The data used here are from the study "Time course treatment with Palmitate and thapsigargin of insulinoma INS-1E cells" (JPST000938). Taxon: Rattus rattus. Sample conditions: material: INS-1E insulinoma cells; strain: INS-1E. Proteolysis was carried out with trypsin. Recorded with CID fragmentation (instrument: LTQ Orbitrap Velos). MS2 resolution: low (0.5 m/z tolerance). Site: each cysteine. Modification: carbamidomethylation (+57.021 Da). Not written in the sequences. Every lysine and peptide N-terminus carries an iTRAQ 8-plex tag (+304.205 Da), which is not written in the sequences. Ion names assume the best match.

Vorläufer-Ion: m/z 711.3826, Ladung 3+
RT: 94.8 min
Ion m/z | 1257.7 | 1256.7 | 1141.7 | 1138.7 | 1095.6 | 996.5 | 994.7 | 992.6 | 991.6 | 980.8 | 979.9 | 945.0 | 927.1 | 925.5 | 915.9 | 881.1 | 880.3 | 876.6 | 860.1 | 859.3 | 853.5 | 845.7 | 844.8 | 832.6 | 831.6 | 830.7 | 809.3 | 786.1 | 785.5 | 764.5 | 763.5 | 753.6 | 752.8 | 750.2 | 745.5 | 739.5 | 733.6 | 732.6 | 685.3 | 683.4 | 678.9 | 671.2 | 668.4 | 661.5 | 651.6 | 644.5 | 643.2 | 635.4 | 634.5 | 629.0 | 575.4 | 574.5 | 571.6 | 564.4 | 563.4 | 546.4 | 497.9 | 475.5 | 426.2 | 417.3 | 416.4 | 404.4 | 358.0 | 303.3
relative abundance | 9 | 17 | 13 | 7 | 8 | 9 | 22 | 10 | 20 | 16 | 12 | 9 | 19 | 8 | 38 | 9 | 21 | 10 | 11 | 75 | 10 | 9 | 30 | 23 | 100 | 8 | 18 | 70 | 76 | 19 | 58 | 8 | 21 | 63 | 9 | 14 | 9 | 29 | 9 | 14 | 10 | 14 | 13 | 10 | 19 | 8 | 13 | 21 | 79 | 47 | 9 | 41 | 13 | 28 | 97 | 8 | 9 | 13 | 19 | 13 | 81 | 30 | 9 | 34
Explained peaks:
y2	303.3
y3	416.4
y4	563.4
y5	634.5
y6	763.5
y7	876.6
y8	991.6
y9	1138.7
y10(2+)	651.6
b1	404.4
b2	475.5
b3	574.5
b4	661.5
b5	732.6
b6	831.6
b7	994.7
b8	1141.7
b8(2+)	571.6
b9	1256.7
b9(2+)	629.0
b11(2+)	750.2
b12(2+)	785.5
b13(2+)	859.3
b14(2+)	915.9
b15(2+)	979.9
y4-NH3	546.4
y6-H2O	745.5
b4-NH3	644.5
y3 iso1	417.3
y4 iso1	564.4
b3 iso1	575.4
y5 iso1	635.4
b5 iso1	733.6
y6 iso1	764.5
b6 iso1	832.6
y8 iso1	992.6
b9 iso1	1257.7
Best hit: VAVSAVYM[Oxidation]DLEAFLQR
Certainty: 0.99
Could also be: nothing close
Theoretical neutral mass: 2131.1290 Da | Precursor error: -1.4 ppm | Matched intensity: 74% | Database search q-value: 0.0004 | Source protein: Exopolyphosphatase PRUNE1 (Prune1, Q6AYG3) | Order taken from the database: none